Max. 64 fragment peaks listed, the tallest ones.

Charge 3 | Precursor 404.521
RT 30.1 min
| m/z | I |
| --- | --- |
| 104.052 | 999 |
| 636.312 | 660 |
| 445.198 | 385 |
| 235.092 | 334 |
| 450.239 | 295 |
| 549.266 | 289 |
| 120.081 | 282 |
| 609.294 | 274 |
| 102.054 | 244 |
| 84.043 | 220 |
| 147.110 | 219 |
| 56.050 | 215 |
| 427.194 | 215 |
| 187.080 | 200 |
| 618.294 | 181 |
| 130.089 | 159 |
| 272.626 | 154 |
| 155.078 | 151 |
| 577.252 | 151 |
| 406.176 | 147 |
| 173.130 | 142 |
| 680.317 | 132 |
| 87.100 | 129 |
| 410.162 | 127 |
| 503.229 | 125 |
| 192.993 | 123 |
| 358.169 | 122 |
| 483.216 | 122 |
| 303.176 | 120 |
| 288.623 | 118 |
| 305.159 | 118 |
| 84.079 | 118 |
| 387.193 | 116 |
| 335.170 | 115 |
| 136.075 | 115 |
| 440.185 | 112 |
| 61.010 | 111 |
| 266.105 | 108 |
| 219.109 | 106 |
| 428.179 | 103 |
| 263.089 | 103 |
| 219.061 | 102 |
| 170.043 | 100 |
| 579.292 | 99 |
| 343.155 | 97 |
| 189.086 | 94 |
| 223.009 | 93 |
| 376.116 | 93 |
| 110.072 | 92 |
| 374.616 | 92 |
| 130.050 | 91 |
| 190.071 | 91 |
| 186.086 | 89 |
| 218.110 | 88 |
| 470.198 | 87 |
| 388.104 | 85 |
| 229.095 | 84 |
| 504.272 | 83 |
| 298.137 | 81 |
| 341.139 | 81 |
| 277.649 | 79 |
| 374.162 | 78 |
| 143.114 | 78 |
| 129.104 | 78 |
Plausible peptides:
1. STGQAMGEFQR	0.99
Chemical formula: C49H78N16O18S
Share of listed intensity explained: 42%
Protein match: Sec-independent protein translocase protein TatA (tatAE, I3R3S7)
Residues: 40-50
Order taken from the database: S1-T2, G3-Q4, Q10-R11
Explained peaks:
m/z 84.043: imm. E-H2O
m/z 102.054: imm. E
m/z 104.052: imm. M
m/z 120.081: imm. F
m/z 189.086: b2
m/z 218.110: a3
m/z 303.176: y2
m/z 358.169: int. TGQA
m/z 374.162: b4
m/z 427.194: b5-H2O
m/z 428.179: b5-NH3
m/z 445.198: b5
m/z 450.239: y3
m/z 503.229: y9-H2O++
m/z 579.292: y4
m/z 618.294: y5-H2O
m/z 636.312: y5

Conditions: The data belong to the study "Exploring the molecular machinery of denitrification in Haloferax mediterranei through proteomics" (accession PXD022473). The sample analysed here came from Haloferax mediterranei ATCC 33500. Recorded for this sample: strain: R-4 (ATCC 33500); material: membrane fraction (detergent micelles); genotype: wild type; treatment: anaerobic with 50 mM nitrate (denitrifying); time: 6 days anaerobic incubation; medium: 20% salt water with 0.5% yeast extract; extract: Triton X-100 solubilised membrane proteins; method: reversed-phase peptide LC, positive ESI QTOF, Auto MS/MS. Proteins were proteolysed with trypsin. Fragmentation used: CID.